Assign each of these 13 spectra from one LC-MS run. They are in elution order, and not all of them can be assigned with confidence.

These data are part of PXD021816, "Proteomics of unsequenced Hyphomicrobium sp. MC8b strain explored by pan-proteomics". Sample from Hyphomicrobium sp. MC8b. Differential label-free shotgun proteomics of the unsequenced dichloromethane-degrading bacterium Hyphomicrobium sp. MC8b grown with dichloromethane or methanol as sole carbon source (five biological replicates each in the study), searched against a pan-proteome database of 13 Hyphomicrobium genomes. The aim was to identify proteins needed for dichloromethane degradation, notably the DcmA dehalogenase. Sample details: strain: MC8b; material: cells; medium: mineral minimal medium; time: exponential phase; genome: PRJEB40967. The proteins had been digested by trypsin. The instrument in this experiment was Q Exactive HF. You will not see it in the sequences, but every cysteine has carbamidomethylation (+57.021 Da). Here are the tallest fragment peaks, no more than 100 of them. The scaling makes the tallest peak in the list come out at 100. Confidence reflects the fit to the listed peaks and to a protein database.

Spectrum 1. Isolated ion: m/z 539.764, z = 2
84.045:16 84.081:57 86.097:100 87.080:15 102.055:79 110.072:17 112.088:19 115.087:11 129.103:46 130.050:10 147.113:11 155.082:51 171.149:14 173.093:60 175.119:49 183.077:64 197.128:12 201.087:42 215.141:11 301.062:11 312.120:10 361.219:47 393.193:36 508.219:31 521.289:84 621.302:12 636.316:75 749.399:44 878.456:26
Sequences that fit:
#1 EAELDSMRK (good, 95%)
Molecular formula: C43H75N13O17S | Share of listed intensity explained: 67% | From protein: Sec-independent protein translocase protein TatB (tatB, A0A1I7NEH2) | Residues the ladder does not order: E1-A2, S6-R8
Matched peaks:
m/z 84.05: E-H2O immonium
m/z 84.08: K-NH3 immonium
m/z 86.10: L/I immonium
m/z 102.06: a(1)+
m/z 112.09: R-NH3 immonium
m/z 129.10: y(1)-H2O+
m/z 147.11: y(1)+
m/z 173.09: a(2)+
m/z 183.08: b(2)-H2O+
m/z 201.09: b(2)+
m/z 312.12: b(3)-H2O+
m/z 521.29: y(4)+
m/z 636.32: y(5)+
m/z 749.40: y(6)+

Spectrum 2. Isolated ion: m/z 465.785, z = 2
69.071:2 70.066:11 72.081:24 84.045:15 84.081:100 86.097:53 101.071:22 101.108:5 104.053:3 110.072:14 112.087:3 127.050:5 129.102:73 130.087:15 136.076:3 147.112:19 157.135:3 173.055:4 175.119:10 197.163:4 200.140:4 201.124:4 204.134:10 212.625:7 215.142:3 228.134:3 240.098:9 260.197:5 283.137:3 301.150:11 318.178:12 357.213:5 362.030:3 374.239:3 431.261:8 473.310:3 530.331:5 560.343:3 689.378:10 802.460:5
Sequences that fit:
#1 KIEVKEGK (good, 85%)
Molecular formula: C41H75N11O13 | Share of listed intensity explained: 67% | From protein: Heat shock protein Hsp20 (SAMN04488557_2288, A0A1I7NI55) | Residues the ladder does not order: V4-E6
Matched peaks:
m/z 72.08: V immonium
m/z 84.05: E-H2O immonium
m/z 84.08: K-NH3 immonium
m/z 86.10: L/I immonium
m/z 101.11: a(1)+
m/z 129.10: y(1)-H2O+
m/z 130.09: y(1)-NH3+
m/z 147.11: y(1)+
m/z 204.13: y(2)+
m/z 357.21: int EVK
m/z 560.34: y(5)+
m/z 689.38: y(6)+
m/z 802.46: y(7)+

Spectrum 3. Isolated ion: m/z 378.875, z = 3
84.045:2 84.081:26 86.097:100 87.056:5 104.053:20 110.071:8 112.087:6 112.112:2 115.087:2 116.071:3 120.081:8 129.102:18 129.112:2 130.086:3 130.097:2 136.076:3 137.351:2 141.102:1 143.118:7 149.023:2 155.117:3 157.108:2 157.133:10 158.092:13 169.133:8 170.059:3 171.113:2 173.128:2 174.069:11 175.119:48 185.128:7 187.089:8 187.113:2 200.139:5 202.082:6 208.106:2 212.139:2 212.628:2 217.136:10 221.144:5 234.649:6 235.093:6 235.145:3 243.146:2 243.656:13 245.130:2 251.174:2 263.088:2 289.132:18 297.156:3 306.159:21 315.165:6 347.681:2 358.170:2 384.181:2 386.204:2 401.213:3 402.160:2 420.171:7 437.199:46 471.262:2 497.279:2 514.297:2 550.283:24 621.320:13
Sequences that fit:
#1 SKNALALMMR (good, 90%)
Molecular formula: C47H87N15O13S2 | Share of listed intensity explained: 70% | From protein: Cobaltochelatase subunit CobT (SAMN04488557_3144, A0A1I7NS18) | Residues the ladder does not order: S1-A4
Matched peaks:
m/z 84.08: K-NH3 immonium
m/z 86.10: L/I immonium
m/z 87.06: N immonium
m/z 104.05: M immonium
m/z 112.09: R-NH3 immonium
m/z 129.11: R immonium
m/z 157.11: y(1)-H2O+
m/z 157.13: int AL-CO
m/z 158.09: y(1)-NH3+
m/z 175.12: y(1)+
m/z 185.13: int AL
m/z 217.14: int LM-CO
m/z 235.09: int MM-CO
m/z 243.15: int KN
m/z 245.13: int LM
m/z 263.09: int MM
m/z 289.13: y(2)-NH3+
m/z 306.16: y(2)+
m/z 401.21: b(4)+
m/z 420.17: y(3)-NH3+
m/z 437.20: y(3)+
m/z 514.30: b(5)+
m/z 550.28: y(4)+
m/z 621.32: y(5)+

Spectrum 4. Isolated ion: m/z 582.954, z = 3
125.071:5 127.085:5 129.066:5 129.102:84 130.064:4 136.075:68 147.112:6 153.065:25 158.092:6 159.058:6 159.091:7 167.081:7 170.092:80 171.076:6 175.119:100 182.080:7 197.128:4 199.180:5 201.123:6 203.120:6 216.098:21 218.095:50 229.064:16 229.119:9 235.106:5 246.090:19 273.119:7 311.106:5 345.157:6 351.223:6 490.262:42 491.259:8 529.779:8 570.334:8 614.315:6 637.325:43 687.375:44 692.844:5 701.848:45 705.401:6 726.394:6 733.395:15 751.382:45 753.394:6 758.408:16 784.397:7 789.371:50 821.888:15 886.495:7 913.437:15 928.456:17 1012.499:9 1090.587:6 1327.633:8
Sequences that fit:
#1 NMVESQIRPSDVTDR (firm, 98%)
Molecular formula: C70H119N23O27S | Share of listed intensity explained: 47% | From protein: Protein-L-isoaspartate O-methyltransferase (SAMN04488557_1837, A0A1I7NET9) | Residues the ladder does not order: N1-M2, S5-Q6, I7-R8, P9-D11, V12-D14
Matched peaks:
m/z 158.09: y(1)-NH3+
m/z 175.12: y(1)+
m/z 201.12: int VT
m/z 216.10: int SQ
m/z 218.10: a(2)+
m/z 229.06: b(2)-NH3+
m/z 229.12: int VE
m/z 246.09: b(2)+
m/z 273.12: y(2)-NH3+
m/z 345.16: b(3)+
m/z 490.26: y(4)+
m/z 529.78: y(9)++
m/z 637.33: y(11)++
m/z 692.84: y(12)-H2O++
m/z 701.85: y(12)++
m/z 751.38: y(13)++
m/z 789.37: y(7)+

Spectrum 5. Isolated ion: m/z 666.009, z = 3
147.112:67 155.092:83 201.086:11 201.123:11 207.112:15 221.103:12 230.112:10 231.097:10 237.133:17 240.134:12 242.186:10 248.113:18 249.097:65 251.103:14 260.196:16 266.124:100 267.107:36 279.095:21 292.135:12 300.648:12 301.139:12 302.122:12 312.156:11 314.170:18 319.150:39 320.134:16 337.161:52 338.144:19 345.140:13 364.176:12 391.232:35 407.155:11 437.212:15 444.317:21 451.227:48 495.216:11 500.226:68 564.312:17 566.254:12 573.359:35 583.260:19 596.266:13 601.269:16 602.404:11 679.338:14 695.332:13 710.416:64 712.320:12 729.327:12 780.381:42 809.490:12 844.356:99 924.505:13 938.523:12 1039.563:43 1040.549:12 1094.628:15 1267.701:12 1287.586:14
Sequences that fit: unidentified

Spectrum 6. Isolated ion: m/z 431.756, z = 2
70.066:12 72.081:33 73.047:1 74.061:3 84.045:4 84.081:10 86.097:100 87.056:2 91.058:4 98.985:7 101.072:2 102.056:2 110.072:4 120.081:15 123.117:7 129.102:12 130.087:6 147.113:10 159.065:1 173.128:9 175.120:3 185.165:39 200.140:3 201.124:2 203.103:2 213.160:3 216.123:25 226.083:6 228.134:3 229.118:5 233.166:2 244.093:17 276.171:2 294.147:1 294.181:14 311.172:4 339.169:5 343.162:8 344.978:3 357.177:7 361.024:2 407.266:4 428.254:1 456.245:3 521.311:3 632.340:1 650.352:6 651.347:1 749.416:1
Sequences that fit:
#1 LVDQFLK (speculative, 35%)
#2 LVDQLFK (speculative, 5%)
Two adjacent residues could be the other way round.
Matched peaks under the best match:
m/z 72.08: V immonium
m/z 84.05: Q-NH3 immonium
m/z 84.08: K-NH3 immonium
m/z 86.10: L/I immonium
m/z 101.07: Q immonium
m/z 120.08: F immonium
m/z 129.10: y(1)-H2O+
m/z 130.09: y(1)-NH3+
m/z 147.11: y(1)+
m/z 185.17: a(2)+
m/z 213.16: b(2)+
m/z 244.09: int DQ
m/z 343.16: int VDQ
m/z 407.27: y(3)+
m/z 428.25: a(4)+
m/z 456.25: b(4)+
m/z 632.34: y(5)-H2O+
m/z 650.35: y(5)+
m/z 749.42: y(6)+

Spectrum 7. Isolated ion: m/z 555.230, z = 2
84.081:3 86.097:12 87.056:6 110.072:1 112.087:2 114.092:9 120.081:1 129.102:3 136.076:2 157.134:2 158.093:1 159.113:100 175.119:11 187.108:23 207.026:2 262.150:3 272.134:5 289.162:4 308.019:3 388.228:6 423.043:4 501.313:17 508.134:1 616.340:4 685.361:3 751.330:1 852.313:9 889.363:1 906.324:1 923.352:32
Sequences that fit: unidentified

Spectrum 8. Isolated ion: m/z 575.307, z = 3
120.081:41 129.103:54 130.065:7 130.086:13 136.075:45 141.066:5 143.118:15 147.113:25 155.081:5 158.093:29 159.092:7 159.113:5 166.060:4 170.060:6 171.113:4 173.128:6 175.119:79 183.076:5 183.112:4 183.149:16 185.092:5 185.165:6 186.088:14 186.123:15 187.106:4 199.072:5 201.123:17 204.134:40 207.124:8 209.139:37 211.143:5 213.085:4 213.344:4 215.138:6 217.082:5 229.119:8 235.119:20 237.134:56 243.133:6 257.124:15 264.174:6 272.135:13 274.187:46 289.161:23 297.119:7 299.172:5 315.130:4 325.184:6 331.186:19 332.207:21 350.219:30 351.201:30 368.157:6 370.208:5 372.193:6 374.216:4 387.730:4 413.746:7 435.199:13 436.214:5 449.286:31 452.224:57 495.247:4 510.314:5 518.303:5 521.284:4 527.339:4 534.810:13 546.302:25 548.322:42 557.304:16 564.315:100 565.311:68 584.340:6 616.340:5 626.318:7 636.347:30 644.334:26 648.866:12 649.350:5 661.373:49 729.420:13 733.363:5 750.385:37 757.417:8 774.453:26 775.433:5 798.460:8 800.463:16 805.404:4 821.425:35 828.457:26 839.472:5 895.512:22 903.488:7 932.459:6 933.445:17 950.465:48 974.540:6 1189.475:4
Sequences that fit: unknown

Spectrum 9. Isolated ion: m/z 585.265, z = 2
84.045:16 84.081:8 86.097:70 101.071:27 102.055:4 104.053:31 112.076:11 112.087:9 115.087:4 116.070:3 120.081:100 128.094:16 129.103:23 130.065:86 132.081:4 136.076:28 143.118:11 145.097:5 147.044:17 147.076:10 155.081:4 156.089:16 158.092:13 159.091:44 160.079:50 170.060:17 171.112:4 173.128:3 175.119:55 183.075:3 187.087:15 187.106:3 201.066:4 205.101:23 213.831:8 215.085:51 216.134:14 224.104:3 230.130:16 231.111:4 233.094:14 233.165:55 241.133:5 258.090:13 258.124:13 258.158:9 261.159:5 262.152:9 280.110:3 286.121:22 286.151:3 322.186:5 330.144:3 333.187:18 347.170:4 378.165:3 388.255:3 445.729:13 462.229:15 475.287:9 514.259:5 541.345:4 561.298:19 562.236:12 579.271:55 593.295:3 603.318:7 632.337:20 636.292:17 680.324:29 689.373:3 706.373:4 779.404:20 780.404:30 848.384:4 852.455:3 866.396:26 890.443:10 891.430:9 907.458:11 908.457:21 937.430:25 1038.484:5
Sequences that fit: no confident match

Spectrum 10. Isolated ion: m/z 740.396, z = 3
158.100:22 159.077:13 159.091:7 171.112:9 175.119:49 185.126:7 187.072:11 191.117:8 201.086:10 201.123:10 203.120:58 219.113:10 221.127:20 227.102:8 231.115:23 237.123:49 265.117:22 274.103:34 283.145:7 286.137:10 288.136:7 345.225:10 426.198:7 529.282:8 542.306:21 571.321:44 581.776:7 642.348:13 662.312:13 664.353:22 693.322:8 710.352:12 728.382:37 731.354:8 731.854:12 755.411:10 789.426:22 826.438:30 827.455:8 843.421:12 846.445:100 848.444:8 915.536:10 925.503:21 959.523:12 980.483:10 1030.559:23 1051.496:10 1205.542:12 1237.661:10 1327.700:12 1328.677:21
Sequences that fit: none found

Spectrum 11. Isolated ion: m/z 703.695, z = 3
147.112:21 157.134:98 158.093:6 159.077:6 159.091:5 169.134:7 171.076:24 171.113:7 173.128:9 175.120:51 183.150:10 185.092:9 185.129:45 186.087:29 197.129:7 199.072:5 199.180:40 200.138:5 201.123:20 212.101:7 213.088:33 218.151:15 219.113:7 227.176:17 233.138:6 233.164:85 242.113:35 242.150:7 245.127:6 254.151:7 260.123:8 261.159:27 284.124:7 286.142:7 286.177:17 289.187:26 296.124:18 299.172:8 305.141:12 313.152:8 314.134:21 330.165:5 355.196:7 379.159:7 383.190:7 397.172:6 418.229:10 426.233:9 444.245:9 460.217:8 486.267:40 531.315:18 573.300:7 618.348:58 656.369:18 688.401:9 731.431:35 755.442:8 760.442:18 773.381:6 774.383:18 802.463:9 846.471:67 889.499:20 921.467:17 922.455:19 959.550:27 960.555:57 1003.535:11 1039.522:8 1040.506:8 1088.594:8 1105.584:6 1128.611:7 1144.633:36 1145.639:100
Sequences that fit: no peptide assigned

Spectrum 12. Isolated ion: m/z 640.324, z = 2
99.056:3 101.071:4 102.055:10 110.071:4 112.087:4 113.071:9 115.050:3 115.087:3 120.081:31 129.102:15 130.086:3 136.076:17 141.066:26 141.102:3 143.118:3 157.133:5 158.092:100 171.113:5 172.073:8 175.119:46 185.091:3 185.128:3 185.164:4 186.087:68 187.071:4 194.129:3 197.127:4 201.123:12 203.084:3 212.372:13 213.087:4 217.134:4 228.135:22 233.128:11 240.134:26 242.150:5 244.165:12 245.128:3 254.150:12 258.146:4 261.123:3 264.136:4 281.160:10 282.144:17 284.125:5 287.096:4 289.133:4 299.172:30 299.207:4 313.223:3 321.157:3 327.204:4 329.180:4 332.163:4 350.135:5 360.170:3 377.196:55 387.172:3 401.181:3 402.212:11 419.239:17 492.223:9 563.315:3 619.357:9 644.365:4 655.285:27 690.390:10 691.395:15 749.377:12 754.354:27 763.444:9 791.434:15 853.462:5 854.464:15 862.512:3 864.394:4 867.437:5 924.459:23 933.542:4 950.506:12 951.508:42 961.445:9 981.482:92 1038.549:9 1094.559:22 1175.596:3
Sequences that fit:
#1 NAIGGMVYDALR (tentative, 40%)
Matched peaks:
m/z 112.09: R-NH3 immonium
m/z 136.08: Y immonium
m/z 158.09: a(2)+
m/z 175.12: y(1)+
m/z 186.09: b(2)+
m/z 228.14: int IGG
m/z 242.15: int AIG
m/z 281.16: b(3)-H2O+
m/z 282.14: b(3)-NH3+
m/z 299.17: b(3)+
m/z 350.14: int YDA
m/z 867.44: y(7)+
m/z 924.46: y(8)+
m/z 981.48: y(9)+
m/z 1094.56: y(10)+

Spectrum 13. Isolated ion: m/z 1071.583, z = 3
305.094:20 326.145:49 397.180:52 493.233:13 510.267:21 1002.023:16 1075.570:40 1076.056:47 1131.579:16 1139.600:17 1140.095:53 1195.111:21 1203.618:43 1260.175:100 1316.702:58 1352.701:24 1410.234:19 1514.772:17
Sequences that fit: no peptide assigned